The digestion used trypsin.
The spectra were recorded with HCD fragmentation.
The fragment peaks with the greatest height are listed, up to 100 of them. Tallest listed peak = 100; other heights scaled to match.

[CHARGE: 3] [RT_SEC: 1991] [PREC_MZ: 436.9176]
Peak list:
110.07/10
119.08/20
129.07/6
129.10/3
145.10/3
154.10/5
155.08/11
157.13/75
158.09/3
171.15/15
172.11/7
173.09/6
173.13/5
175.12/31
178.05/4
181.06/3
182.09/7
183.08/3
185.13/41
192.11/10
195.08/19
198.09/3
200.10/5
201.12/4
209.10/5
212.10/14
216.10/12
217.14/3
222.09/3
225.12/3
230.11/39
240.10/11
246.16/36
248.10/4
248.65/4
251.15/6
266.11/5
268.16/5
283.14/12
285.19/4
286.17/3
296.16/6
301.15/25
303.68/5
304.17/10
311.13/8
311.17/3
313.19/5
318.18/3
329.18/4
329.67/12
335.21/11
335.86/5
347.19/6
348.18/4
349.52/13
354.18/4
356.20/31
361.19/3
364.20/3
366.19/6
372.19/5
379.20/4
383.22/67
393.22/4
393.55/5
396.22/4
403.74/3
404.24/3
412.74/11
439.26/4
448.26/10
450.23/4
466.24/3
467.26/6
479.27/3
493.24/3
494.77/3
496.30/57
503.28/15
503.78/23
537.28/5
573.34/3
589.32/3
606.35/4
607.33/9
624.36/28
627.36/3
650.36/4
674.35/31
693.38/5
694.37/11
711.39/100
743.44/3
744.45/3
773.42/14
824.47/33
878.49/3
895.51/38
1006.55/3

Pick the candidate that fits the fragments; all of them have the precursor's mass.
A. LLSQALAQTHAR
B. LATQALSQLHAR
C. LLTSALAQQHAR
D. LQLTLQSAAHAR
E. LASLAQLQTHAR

Best fit: B
Matching b and y ions: 4 for A, 15 for B, 4 for C, 4 for D and 5 for E.

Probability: 0.99
Assigned peaks:
175.12 → y1
246.16 → y2
383.22 → y3
192.11 → y3++
496.30 → y4
248.65 → y4++
624.36 → y5
711.39 → y6
356.20 → y6++
824.47 → y7
412.74 → y7++
895.51 → y8
448.26 → y8++
185.13 → b2
286.17 → b3
158.09 → y1-NH3
366.19 → y3-NH3
479.27 → y4-NH3
607.33 → y5-NH3
304.17 → y5-NH3++
693.38 → y6-H2O
694.37 → y6-NH3
347.19 → y6-H2O++
403.74 → y7-H2O++
878.49 → y8-NH3
1006.55 → y9-NH3
503.28 → y9-H2O++
503.78 → y9-NH3++
589.32 → y11-H2O++
268.16 → b3-H2O
396.22 → b4-H2O
467.26 → b5-H2O
157.13 → a2
145.10 → int(AT-CO)
155.08 → int(AT-H2O)
172.11 → int(QA-CO)
173.09 → int(AT)
173.13 → int(LS-CO)
198.09 → int(SQ-H2O)
200.10 → int(QA)
201.12 → int(LS)
209.10 → int(HA)
212.10 → int(TQ-H2O)
216.10 → int(SQ)
230.11 → int(TQ)
251.15 → int(LH)
283.14 → int(ATQ-H2O)
301.15 → int(ATQ)
311.17 → int(LSQ-H2O)
313.19 → int(QAL)
329.18 → int(LSQ)
372.19 → int(ATQA)
466.24 → int(SQLH)
110.07 → H immonium
404.24 → y7-H2O++ isotope